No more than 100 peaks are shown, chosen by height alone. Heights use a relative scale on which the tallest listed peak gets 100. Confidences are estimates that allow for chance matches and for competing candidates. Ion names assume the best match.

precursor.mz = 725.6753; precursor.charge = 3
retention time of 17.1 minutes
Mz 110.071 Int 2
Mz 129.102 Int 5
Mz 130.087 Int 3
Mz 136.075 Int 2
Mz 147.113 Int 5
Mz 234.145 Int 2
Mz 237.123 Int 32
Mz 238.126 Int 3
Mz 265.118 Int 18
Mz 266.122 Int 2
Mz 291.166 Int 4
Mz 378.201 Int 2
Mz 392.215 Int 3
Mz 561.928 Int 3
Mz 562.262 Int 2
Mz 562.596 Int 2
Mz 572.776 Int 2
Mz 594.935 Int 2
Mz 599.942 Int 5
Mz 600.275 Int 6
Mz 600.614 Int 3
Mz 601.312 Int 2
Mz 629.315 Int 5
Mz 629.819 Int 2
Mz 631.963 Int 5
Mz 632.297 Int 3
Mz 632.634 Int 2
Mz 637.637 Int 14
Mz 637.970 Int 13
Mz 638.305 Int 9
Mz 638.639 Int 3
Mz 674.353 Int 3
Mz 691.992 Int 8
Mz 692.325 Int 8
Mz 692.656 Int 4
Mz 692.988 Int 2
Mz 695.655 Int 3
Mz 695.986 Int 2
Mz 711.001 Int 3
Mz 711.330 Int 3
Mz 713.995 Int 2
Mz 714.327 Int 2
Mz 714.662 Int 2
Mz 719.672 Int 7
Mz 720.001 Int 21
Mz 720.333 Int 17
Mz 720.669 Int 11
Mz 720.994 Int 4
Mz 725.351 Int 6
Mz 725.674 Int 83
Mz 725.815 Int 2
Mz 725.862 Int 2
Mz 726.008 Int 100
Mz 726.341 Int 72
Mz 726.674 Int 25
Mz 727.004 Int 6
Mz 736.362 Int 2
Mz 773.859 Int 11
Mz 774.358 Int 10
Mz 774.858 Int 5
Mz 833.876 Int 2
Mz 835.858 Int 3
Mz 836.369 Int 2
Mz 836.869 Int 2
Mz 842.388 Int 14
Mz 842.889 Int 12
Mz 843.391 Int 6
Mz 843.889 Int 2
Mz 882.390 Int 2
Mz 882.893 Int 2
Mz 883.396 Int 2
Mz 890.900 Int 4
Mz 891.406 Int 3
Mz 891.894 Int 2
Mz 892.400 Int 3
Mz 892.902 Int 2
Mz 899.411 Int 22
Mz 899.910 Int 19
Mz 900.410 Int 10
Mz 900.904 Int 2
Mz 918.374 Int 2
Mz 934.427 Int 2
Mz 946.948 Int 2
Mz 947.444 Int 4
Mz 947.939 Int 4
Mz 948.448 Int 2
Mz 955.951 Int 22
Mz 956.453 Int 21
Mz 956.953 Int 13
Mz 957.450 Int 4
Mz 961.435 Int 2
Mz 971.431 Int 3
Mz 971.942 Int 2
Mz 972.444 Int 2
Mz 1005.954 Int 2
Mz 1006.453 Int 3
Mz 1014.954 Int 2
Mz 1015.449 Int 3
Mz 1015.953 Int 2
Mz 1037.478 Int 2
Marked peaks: 726.008 is p^3+ isotope, 725.674 is p^3+, 726.341 is p^3+ 2nd isotope, 237.123 is a2, 726.674 is p^3+ 3rd isotope, 955.951 is y16^2+, 899.411 is y15^2+, 720.001 is p-17^3+, 956.453 is y16^2+ isotope, 899.910 is y15^2+ isotope, 265.118 is b2, 720.333 is p-17^3+ isotope, 842.388 is y14^2+, 637.637 is y16^3+, 637.970 is y16^3+ isotope, 956.953 is y16^2+ 2nd isotope, 842.889 is y14^2+ isotope, 720.669 is p-17^3+ 2nd isotope, 773.859 is y13^2+, 900.410 is y15^2+ 2nd isotope, 774.358 is y13^2+ isotope, 638.305 is y16^3+ 2nd isotope, 691.992 is y17^3+, 692.325 is y17^3+ isotope, 719.672 is p-18^3+, 600.275 is y15^3+ isotope, 843.391 is y14^2+ 2nd isotope, 129.102 is y1-18, 629.315 is b5, 599.942 is y15^3+, 774.858 is y13^2+ 2nd isotope, 147.113 is y1, 692.656 is y17^3+ 2nd isotope, 291.166 is y3, 957.450 is y16^2+ 3rd isotope, 947.939 is y16-17^2+ isotope, 890.900 is y15-17^2+, 947.444 is y16-17^2+, 238.126 is a2 isotope, 835.858 is b13^2+, 392.215 is y4, 1015.449 is b17^2+ isotope, 971.431 is b16^2+, 638.639 is y16^3+ 3rd isotope, 130.087 is y1-17, 892.400 is b14^2+, 600.614 is y15^3+ 2nd isotope, 891.406 is y15-17^2+ isotope, 1006.453 is b17-17^2+, 736.362 is y7, 843.889 is y14^2+ 3rd isotope, 136.075 is imm. Y, 234.145 is y2, 266.122 is b2 isotope, 892.902 is b14^2+ isotope, 378.201 is b3, 601.312 is a5, 948.448 is y16-17^2+ 2nd isotope, 900.904 is y15^2+ 3rd isotope, 110.071 is imm. H, 946.948 is y16-18^2+, 934.427 is b15-17^2+, 572.776 is y10^2+, 833.876 is y14-17^2+, 692.988 is y17^3+ 3rd isotope, 1005.954 is b17-18^2+, 1015.953 is b17^2+ 2nd isotope, 1037.478 is y17^2+, 918.374 is b7, 1014.954 is b17^2+
Putative peptide: TYLNHC[Carbamidomethyl]ELHRDAC[Carbamidomethyl]LTGSK (confidence 0.99)
Calculated monoisotopic mass: 2173.9997 Da
Precursor error: +2.0 ppm
Intensity explained: 90%
Bonds covered: 13 of 17
Protein match: Follistatin-related protein 1 (Fstl1, Q62356)
Residues: 70-87
Neutral mass: 2174.004 Da
Order not fixed by the main ion series: C6-E7, H9-D11, A12-C13

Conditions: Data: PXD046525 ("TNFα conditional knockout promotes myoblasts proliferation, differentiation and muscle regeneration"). The sample was sourced from Mus musculus. Sample conditions: material: primary myoblasts; genotype: floxed control (Tnf flox); time: 2 days differentiation; extract: cytoplasmic protein fraction. Proteins were digested with trypsin. Instrument: Orbitrap Exploris 480 (fragmentation by HCD).